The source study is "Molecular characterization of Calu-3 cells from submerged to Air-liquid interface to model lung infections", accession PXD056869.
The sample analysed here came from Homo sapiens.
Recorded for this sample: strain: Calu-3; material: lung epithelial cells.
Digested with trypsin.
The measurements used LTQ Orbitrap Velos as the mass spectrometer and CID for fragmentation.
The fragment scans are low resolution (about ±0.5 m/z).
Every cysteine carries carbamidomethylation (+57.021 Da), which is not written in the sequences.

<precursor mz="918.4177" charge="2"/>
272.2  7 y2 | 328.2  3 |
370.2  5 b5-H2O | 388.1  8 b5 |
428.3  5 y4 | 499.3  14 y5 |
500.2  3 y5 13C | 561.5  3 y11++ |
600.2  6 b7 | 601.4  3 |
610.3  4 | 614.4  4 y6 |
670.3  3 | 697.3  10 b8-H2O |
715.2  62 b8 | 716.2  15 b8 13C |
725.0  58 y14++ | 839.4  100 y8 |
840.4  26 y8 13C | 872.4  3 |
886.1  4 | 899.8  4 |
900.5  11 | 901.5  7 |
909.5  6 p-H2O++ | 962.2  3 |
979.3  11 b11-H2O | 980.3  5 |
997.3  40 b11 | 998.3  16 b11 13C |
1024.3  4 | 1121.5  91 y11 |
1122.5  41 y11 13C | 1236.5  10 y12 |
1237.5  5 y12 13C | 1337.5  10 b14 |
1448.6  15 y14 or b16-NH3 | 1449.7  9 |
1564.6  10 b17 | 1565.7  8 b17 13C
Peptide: AGSGDPDDPGQPQDAGVPR
Probability correct: 99%
Termini: one end was not made by the enzyme